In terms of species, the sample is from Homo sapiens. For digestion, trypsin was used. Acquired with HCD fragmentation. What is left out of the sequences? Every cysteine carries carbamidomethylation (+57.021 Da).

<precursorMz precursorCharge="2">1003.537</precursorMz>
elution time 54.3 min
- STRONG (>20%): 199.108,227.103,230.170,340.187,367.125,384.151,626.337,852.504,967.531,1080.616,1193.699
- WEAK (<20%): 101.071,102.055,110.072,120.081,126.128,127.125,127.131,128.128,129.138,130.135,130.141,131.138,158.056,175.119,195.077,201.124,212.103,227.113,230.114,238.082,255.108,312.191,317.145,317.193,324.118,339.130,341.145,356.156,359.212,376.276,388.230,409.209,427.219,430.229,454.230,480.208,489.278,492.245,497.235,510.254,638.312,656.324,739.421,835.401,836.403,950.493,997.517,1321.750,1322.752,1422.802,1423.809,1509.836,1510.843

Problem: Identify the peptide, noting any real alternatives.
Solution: {"[Carbamyl]-NPELSTQLIDIIHTAAAR": "secure, 99%"}

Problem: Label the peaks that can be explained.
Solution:
* 175.119 = y1
* 317.193 = y3
* 388.230 = y4
* 489.278 = y5
* 626.337 = y6
* 739.421 = y7
* 852.504 = y8
* 967.531 = y9
* 1080.616 = y10
* 1193.699 = y11
* 1321.750 = y12
* 1422.802 = y13
* 1509.836 = y14
* 158.056 = b1
* 255.108 = b2
* 384.151 = b3
* 497.235 = b4
* 238.082 = b2-NH3
* 367.125 = b3-NH3
* 480.208 = b4-NH3
* 227.113 = a2
* 356.156 = a3
* 199.108 = internal PE-CO
* 201.124 = internal LS
* 212.103 = internal TQ-H2O
* 227.103 = internal PE
* 230.114 = internal TQ
* 317.145 = internal STQ
* 340.187 = internal PEL
* 427.219 = internal PELS
* 430.229 = internal LSTQ
* 656.324 = internal PELSTQ
* 101.071 = immonium Q
* 102.055 = immonium E
* 110.072 = immonium H
* 1322.752 = y12 M+1
* 1423.809 = y13 M+1
* 1510.843 = y14 M+1

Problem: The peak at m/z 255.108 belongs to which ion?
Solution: Identity of m/z 255.108: b2 - the first 2 residues (NP), charge 1+.